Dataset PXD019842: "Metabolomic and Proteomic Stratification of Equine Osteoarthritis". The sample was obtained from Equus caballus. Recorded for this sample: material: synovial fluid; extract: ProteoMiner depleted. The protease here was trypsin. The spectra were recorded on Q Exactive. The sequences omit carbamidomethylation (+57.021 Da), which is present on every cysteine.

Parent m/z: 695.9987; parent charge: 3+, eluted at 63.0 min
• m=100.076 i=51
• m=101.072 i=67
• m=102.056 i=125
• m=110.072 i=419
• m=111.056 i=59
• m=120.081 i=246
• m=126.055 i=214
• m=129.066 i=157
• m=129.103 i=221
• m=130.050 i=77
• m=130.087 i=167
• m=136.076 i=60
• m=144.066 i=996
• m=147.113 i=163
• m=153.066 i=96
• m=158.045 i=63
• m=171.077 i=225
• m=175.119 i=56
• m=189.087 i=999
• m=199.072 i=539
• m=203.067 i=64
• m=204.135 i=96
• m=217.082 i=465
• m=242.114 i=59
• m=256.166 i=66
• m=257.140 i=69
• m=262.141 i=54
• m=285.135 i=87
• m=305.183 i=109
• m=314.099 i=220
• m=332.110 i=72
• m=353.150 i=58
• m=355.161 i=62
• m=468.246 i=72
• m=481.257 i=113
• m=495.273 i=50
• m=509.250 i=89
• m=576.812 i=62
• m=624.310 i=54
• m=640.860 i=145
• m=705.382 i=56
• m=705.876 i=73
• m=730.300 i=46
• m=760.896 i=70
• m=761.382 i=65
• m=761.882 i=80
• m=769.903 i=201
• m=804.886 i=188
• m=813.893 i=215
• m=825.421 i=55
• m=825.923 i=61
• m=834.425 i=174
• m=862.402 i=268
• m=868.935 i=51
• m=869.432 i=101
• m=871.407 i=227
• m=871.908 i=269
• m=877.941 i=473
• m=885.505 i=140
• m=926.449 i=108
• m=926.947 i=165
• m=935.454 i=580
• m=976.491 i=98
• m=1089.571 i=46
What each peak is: 189.087 -> a2, 935.454 -> y15 2+, 199.072 -> b2-H2O, 877.941 -> y14 2+, 217.082 -> b2, 120.081 -> immonium F, 129.103 -> y1-H2O, 314.099 -> b3-H2O, 769.903 -> y12 2+, 834.425 -> y13 2+, 130.087 -> y1-NH3, 926.947 -> y15-NH3 2+, 147.113 -> y1, 640.860 -> y10 2+, 102.056 -> immonium E, 926.449 -> y15-H2O 2+, 869.432 -> y14-NH3 2+, 332.110 -> b3, 760.896 -> y12-H2O 2+, 203.067 -> internal DS, 825.923 -> y13-H2O 2+ 13C, 705.382 -> y11 2+, 825.421 -> y13-H2O 2+, 262.141 -> y2, 868.935 -> y14-H2O 2+
Sequences that fit:
* DTDSEEEIREAFRVFDK: 0.99
Formula: C89H136N24O34; Theoretical neutral mass: 2084.9651 Da; Explained intensity: 51%; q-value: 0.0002; Residues the ladder does not order: D1-T2, I8-F15